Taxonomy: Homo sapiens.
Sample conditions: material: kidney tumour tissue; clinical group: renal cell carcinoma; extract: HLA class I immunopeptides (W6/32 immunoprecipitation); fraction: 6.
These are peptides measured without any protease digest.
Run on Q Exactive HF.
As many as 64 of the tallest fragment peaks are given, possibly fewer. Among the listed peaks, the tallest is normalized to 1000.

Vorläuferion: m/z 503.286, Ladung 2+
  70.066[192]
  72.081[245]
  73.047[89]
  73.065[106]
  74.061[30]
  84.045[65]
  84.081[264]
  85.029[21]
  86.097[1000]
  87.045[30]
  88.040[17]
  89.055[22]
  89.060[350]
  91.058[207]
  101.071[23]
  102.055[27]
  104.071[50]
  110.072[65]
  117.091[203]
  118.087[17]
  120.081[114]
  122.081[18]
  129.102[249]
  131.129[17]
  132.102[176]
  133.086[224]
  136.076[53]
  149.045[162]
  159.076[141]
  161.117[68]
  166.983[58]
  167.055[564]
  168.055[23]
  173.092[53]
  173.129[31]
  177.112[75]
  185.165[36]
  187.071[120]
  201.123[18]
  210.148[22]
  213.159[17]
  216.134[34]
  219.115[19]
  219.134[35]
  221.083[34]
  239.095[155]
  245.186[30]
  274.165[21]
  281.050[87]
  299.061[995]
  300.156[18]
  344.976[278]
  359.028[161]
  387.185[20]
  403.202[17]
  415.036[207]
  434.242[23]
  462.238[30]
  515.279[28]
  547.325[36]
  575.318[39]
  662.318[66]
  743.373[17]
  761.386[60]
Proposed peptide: DALSKM[Oxidation]VII
Certainty: near certain
Chemical formula: C44H80N10O14S
Monoisotopic mass: 1004.5576 Da
Backbone bonds with an ion: 7 of 8
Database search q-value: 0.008
Observed mass: 1004.557 Da
Ion assignments:
- 72.081: imm. V
- 84.081: imm. K-NH3
- 86.097: imm. L/I
- 88.040: a1
- 132.102: y1
- 159.076: a2
- 187.071: b2
- 245.186: y2
- 300.156: b3
- 387.185: b4
- 462.238: int. SKM[Oxidation]V
- 515.279: b5
- 662.318: b6
- 743.373: b7-H2O
- 761.386: b7